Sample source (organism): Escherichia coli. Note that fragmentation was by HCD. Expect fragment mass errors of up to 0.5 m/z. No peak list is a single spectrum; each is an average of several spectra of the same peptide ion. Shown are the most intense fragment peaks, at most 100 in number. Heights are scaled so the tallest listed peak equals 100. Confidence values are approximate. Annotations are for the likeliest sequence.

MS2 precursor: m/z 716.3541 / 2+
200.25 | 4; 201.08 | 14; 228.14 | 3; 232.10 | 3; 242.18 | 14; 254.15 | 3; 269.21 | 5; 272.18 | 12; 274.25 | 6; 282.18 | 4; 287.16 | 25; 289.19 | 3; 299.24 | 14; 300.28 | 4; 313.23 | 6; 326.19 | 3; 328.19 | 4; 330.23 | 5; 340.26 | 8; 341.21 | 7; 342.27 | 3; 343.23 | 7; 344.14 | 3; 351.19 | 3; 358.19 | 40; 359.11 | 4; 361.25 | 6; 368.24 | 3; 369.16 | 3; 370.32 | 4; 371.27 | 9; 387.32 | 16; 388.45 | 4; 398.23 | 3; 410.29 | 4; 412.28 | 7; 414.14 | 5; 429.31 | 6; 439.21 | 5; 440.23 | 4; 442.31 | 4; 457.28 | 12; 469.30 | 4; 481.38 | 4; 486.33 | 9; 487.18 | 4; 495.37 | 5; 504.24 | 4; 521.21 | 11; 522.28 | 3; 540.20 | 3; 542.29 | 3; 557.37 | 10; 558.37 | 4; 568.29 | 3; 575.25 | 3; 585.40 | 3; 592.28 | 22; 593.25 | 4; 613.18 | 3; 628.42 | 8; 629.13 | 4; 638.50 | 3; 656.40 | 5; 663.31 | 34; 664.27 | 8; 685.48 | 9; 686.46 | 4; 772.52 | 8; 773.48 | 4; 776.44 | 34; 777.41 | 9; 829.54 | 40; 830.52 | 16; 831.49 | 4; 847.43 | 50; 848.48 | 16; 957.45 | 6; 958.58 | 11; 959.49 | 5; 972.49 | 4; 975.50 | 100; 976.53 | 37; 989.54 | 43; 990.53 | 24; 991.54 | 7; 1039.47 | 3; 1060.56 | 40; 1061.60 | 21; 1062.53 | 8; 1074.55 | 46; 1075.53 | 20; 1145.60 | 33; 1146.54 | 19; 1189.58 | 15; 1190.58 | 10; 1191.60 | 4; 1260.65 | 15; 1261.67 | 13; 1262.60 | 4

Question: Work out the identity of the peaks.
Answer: 975.50 (y9), 847.43 (y8), 1074.55 (y10), 358.19 (b4), 976.53 (y9 M+1), 663.31 (y6), 776.44 (y7), 1145.60 (y11), 287.16 (b3), 592.28 (y5), 1075.53 (y10 M+1), 1146.54 (y11 M+1), 848.48 (y8 M+1), 457.28 (b5), 521.21 (y4), 557.37 (a6), 777.41 (y7 M+1), 664.27 (y6 M+1), 628.42 (y12-H2O(2+) or a7), 340.26 (b4-H2O), 343.23 (y3-H2O), 361.25 (y3), 429.31 (a5), 957.45 (y9-H2O), 439.21 (b5-H2O), 656.40 (b7), 330.23 (a4), 269.21 (b3-H2O), 359.11 (b4 M+1), 504.24 (y4-NH3), 593.25 (y5 M+1), 575.25 (y5-NH3), 568.29 (b6-NH3), 522.28 (y4 M+1), 585.40 (b6)

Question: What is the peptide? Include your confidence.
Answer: SAQAVQALAAC[+57.0215]GER
Probability correct: 0.99